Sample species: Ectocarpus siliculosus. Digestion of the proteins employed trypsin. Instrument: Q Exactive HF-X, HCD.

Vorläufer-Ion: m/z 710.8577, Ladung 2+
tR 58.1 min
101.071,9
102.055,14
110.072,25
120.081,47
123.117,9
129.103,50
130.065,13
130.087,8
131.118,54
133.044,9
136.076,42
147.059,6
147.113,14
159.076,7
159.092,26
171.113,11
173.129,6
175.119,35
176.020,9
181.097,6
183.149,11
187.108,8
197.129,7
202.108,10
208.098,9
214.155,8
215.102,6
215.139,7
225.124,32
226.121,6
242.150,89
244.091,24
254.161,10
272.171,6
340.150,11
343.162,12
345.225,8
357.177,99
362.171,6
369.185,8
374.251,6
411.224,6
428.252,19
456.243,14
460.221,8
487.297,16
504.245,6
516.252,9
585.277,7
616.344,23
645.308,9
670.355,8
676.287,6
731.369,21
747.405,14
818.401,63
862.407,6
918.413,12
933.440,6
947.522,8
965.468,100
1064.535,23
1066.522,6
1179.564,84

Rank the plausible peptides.
LQDVFSDEAAAVR (0.99)

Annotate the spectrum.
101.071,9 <imm. Q>
102.055,14 <imm. E>
110.072,25 <n/a>
120.081,47 <imm. F>
123.117,9 <n/a>
129.103,50 <n/a>
130.065,13 <n/a>
130.087,8 <n/a>
131.118,54 <n/a>
133.044,9 <n/a>
136.076,42 <n/a>
147.059,6 <n/a>
147.113,14 <n/a>
159.076,7 <n/a>
159.092,26 <n/a>
171.113,11 <AV internal>
173.129,6 <n/a>
175.119,35 <y1>
176.020,9 <n/a>
181.097,6 <n/a>
183.149,11 <n/a>
187.108,8 <DV-CO internal>
197.129,7 <n/a>
202.108,10 <n/a>
208.098,9 <n/a>
214.155,8 <a2>
215.102,6 <DV internal>
215.139,7 <n/a>
225.124,32 <b2-NH3>
226.121,6 <n/a>
242.150,89 <b2>
244.091,24 <QD internal>
254.161,10 <n/a>
272.171,6 <n/a>
340.150,11 <b3-NH3>
343.162,12 <QDV internal>
345.225,8 <y3>
357.177,99 <b3>
362.171,6 <DVF internal>
369.185,8 <n/a>
374.251,6 <n/a>
411.224,6 <n/a>
428.252,19 <a4>
456.243,14 <b4>
460.221,8 <n/a>
487.297,16 <y5>
504.245,6 <n/a>
516.252,9 <n/a>
585.277,7 <n/a>
616.344,23 <y6>
645.308,9 <y12-H2O^2>
670.355,8 <n/a>
676.287,6 <n/a>
731.369,21 <y7>
747.405,14 <n/a>
818.401,63 <y8>
862.407,6 <n/a>
918.413,12 <n/a>
933.440,6 <n/a>
947.522,8 <n/a>
965.468,100 <y9>
1064.535,23 <y10>
1066.522,6 <n/a>
1179.564,84 <y11>

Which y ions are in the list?
y1, y3, y5, y6, y7, y8, y9, y10 and y11.

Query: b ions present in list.
b2, b3 and b4.

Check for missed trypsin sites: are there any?
Missed sites: 0.

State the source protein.
Bcs1 aaa-type ATPase, putative (Esi_0002_0193, D7FQ69), residues 795 to 807.